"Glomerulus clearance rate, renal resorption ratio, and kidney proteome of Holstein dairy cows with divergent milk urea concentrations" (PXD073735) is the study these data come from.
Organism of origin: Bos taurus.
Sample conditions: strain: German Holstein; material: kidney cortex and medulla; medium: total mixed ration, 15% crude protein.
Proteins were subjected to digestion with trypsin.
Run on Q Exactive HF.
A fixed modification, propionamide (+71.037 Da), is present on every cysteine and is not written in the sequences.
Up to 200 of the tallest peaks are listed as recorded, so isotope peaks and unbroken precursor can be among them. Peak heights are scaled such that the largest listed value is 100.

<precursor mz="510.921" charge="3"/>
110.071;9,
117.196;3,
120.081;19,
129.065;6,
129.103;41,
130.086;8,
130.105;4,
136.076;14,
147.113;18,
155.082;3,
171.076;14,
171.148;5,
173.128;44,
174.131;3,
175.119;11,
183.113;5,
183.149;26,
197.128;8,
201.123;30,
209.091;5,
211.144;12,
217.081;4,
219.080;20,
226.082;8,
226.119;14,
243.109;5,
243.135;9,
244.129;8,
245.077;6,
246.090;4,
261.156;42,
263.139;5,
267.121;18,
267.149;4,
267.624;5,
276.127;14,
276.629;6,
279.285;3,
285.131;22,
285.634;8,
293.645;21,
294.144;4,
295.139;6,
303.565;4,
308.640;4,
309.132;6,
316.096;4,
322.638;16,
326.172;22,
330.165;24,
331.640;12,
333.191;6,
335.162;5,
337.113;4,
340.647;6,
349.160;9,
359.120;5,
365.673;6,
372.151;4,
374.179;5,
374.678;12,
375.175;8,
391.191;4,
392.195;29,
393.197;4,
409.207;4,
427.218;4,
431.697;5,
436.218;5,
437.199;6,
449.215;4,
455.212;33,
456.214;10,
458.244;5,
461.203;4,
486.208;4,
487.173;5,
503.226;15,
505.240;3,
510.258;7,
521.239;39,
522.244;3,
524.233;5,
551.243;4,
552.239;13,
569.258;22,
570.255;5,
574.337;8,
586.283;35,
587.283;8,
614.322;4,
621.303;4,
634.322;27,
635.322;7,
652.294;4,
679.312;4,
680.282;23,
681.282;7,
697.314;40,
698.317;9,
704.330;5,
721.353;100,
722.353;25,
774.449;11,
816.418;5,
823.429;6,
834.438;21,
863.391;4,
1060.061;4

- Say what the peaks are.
  147.113 (y1+ +K) | 261.156 (y2+ +N) | 392.195 (y3+ +M) | 521.239 (y4+ +E) | 634.322 (y5+ +L) | 721.353 (y6+ +S) | 834.438 (y7+ +L) | 211.144 (b2+ +PI) | 326.172 (b3+ +D) | 455.212 (b4+ +E) | 569.258 (b5+ +N) | 697.314 (b6+ +Q) | 129.103 (y1-H2O+) | 130.086 (y1-NH3+) | 244.129 (y2-NH3+) | 503.226 (y4-H2O+) | 704.330 (y6-NH3+) | 409.207 (y7-NH3++) | 652.294 (y11-NH3++) | 437.199 (b4-H2O+) | 551.243 (b5-H2O+) | 680.282 (b6-NH3+) | 183.149 (a2+) | 427.218 (a4+) | 505.240 (parent-NH3+++) | 173.128 (int. LS-CO) | 183.113 (int. LS-H2O) | 201.123 (int. LS) | 217.081 (int. DE-CO) | 243.109 (int. NQ) | 243.135 (int. LE) | 245.077 (int. DE) | 246.090 (int. MN) | 330.165 (int. SLE) | 359.120 (int. DEN) | 372.151 (int. ENQ) | 461.203 (int. SLEM) | 130.105 (y1-H2O+ 13C) | 174.131 (int. LS-CO 13C) | 393.197 (y3+ 13C) | 456.214 (b4+ 13C) | 522.244 (y4+ 13C) | 635.322 (y5+ 13C) | 681.282 (b6-NH3+ 13C) | 698.317 (b6+ 13C) | 722.353 (y6+ 13C)

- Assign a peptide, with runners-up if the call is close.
  PIDENQLSLEMNK, very strong

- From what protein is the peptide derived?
  Neprilysin (MME, E1BPL8), residues 263 to 275.